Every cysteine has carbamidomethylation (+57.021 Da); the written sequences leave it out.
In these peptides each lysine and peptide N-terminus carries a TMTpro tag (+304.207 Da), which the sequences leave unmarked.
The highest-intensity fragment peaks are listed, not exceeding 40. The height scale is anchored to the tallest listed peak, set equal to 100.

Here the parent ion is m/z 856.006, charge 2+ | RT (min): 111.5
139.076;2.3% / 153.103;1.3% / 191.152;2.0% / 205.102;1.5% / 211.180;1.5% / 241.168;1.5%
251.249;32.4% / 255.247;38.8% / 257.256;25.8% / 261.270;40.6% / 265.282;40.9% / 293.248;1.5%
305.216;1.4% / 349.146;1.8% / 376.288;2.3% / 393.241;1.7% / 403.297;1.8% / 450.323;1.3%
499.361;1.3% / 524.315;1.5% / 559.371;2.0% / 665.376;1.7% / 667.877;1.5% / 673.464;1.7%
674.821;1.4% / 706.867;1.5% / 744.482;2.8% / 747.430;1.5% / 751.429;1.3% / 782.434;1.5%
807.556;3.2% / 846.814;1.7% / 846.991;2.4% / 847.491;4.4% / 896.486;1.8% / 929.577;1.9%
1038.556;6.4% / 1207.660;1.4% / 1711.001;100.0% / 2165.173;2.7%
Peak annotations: 1711.001: prec, 1038.556: y(7), 847.491: prec-NH3++, 744.482: b(5), 846.991: prec-H2O++, 376.288: a(1), 929.577: b(7), 896.486: y(5), 673.464: b(4), 782.434: y(4), 305.216: whole tag
Interpretation: VGVLAANMEAK (highly likely)
Formula: C63[13C]14H133N15[15N]4O21S; Bonds covered: 4 of 10; Neutral mass: 1709.997 Da; Stretches of unproven order: V1-L4, M8-K11

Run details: Material from Cricetulus griseus was analysed. Conditions of this sample: run type: fraction series; strain: CHO-K1 GS; material: cells; extract: tryptic peptides, high pH reversed-phase fraction; fraction: fraction 3. Digestion protease: trypsin. Analysis was carried out on timsTOF Pro.